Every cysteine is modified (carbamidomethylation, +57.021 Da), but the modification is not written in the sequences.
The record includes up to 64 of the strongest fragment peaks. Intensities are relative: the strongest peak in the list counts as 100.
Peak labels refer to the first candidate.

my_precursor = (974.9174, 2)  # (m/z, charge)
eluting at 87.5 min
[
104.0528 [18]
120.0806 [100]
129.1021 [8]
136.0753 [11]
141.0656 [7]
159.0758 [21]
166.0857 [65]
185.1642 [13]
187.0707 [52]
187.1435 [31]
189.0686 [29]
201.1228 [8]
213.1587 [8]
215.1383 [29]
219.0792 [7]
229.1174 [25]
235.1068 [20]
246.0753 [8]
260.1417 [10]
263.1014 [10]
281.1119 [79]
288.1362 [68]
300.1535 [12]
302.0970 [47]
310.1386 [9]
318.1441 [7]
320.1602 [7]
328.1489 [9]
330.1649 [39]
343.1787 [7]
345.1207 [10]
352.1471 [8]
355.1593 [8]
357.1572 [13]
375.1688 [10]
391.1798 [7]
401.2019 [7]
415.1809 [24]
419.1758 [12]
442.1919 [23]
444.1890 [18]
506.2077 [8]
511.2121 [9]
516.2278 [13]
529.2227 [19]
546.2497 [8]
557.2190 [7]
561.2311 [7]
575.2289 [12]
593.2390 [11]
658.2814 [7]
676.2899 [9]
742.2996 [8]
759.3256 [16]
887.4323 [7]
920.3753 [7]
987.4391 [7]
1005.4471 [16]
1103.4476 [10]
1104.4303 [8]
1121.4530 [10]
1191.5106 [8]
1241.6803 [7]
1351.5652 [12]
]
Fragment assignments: {"y1": 166.09, "y2": 281.11, "y3": 352.15, "b2": 189.07, "b3": 288.14, "b4": 419.18, "b5": 506.21, "b6": 593.24, "b9": 920.38, "b11": 1121.45, "y2-18": 263.10, "b6-18": 575.23, "b11-18": 1103.45, "b11-17": 1104.43, "b13-18": 1351.57, "a3": 260.14, "a4": 391.18, "int DA-28": 159.08, "int DA": 187.07, "int TL-28": 187.14, "int LD-28": 201.12, "int TL": 215.14, "int MS": 219.08, "int LD": 229.12, "int SF": 235.11, "int LDA": 300.15, "int DAD": 302.10, "int PTE-18": 310.14, "int VMS": 318.14, "int PTE": 328.15, "int TLD": 330.16, "int GVMS": 375.17, "int TLDA": 401.20, "int SPTE": 415.18, "int PTEN": 442.19, "int PTENS": 529.22, "int PTENSF": 676.29, "M immonium": 104.05, "F immonium": 120.08}
Call: MGVMSSPTENSFTLDADF
Posterior probability: 99%
Alternative assignments: none in contention
Modifications: none; Elemental formula: C83H125N19O31S2; Theoretical neutral mass: 1947.8230 Da; Precursor mass error: -1.4 ppm; Share of listed intensity explained: 79%; Backbone bonds with an ion: 10 of 17; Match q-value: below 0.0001; Species: Homo sapiens; Measured neutral mass: 1947.820 Da; Order not fixed by the main ion series: M1-G2, P7-E9, N10-S11, F12-D15

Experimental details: Species: Homo sapiens. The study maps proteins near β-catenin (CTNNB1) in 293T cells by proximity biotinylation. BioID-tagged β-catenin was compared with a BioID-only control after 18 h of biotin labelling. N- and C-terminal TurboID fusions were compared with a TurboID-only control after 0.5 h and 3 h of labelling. The sample: strain: HEK293T; material: cells, streptavidin pull-down of biotinylated proteins; treatment: biotin; dose: 500 µM biotin; time: 3 h biotin labelling; medium: DMEM with 10% fetal bovine serum. Digestion enzyme: trypsin. Measured on LTQ Orbitrap Velos (HCD).